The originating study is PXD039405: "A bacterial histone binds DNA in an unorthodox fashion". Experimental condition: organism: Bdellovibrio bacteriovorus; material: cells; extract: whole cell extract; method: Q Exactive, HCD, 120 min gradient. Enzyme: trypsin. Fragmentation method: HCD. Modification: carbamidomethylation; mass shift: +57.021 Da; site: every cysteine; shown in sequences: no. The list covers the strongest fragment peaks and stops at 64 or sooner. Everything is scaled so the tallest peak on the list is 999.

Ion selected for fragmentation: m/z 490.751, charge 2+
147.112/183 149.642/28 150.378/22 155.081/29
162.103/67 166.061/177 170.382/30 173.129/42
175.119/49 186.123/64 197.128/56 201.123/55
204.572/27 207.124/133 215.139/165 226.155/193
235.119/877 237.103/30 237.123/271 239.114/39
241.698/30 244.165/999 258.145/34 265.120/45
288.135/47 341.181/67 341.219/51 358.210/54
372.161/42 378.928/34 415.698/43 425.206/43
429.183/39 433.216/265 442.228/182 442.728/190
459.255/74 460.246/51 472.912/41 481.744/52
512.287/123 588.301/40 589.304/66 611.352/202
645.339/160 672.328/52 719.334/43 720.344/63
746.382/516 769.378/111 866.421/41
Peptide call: PHTWTNPK
Match confidence: 99%
Monoisotopic mass: 979.4876 Da; Source protein: Lipoprotein (Bd3070, Q6MIS8); Location: 167-174; Species: Bdellovibrio bacteriovorus; Neutral mass: 979.487 Da; Order not shown by the fragments: none
What each peak is: 147.11 = y1+ | 207.12 = a2+ | 226.16 = y2-H2O+ | 235.12 = b2+ | 239.11 = int. HT | 244.17 = y2+ | 288.14 = int. TW | 341.18 = y3-NH3+ | 358.21 = y3+ | 433.22 = y7-H2O++ | 442.23 = y7++ | 442.73 = y7++ M+1 | 459.26 = y4+ | 481.74 = p-H2O++ | 645.34 = y5+ | 719.33 = b6-H2O+ | 746.38 = y6+ | 866.42 = y7-NH3+